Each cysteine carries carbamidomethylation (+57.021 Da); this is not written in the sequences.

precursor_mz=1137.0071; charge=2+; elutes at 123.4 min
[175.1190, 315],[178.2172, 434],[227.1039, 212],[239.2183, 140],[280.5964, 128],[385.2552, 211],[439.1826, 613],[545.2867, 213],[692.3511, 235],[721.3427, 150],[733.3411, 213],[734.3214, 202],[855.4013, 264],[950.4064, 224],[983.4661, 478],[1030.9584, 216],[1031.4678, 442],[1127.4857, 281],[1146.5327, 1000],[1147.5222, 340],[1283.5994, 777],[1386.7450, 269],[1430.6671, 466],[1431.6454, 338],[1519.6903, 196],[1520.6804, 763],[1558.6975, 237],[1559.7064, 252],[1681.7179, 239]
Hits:
1) [-17.0265]-QTPEFEQFHYQYFCPLR: very strong, 99%
Theoretical neutral mass: 2272.0048 Da
Share of listed intensity explained: 63%
Source protein: FERM domain-containing protein 5 (FRMD5, Q7Z6J6)
Species: Homo sapiens
Labelled peaks: 175.1190 y1; 385.2552 y3; 545.2867 y4; 692.3511 y5; 855.4013 y6; 983.4661 y7; 1146.5327 y8; 1283.5994 y9; 1430.6671 y10; 1558.6975 y11; 1030.9584 y15++; 439.1826 b4; 1127.4857 b9; 227.1039 int PE; 1031.4678 y15++ iso1; 1559.7064 y11 iso1

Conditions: Organism: Homo sapiens. Experimental condition: material: retinal pigment epithelium, organelle-enriched fraction; clinical group: no AMD (Minnesota Grading System stage 1). Digestion was done with trypsin. MS instrument: Orbitrap Fusion Lumos.